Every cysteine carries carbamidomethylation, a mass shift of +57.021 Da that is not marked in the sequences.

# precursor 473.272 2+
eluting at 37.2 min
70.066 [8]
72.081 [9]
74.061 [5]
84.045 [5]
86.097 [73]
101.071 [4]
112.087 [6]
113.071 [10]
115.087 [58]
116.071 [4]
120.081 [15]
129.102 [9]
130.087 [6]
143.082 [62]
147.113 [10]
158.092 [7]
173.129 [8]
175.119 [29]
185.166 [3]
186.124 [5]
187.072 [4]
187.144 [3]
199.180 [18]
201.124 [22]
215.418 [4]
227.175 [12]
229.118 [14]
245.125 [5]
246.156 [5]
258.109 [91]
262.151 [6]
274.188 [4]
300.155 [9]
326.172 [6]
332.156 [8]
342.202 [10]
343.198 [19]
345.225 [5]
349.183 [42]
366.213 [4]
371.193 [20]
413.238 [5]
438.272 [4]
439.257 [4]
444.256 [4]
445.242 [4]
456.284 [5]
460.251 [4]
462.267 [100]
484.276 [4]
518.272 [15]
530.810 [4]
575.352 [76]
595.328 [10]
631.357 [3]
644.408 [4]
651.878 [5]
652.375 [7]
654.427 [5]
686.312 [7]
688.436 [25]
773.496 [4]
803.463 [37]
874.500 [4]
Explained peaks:
ion	m/z
y1	175.12
y2	262.15
y3	349.18
y4	462.27
y5	575.35
y6	688.44
y7	803.46
y8	874.50
b2	143.08
b3	258.11
b4	371.19
b5	484.28
y1-NH3	158.09
y2-NH3	245.13
y3-NH3	332.16
y4-H2O	444.26
y4-NH3	445.24
a2	115.09
a4	343.20
a5	456.28
int(LS-CO)	173.13
int(AD)	187.07
int(LL-CO)	199.18
int(LS)	201.12
int(LL)	227.18
int(DL)	229.12
int(ADL)	300.16
int(DLL)	342.20
int(ADLL)	413.24
immonium L/I	86.10
immonium R-NH3	112.09
Rank 1: AADLLLSSR
Match confidence: 99%
Modified residues: none
Calculated mass: 944.5291 Da
Bond coverage: 8 of 8
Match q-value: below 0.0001
Protein's organism: Frankia alni
Residues the ladder does not order: none

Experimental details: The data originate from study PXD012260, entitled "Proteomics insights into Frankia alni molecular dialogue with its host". Taxon: Frankia alni ACN14a. Experimental condition: strain: ACN14a. The protein sample was treated with trypsin for digestion. The instrument in this experiment was Q Exactive.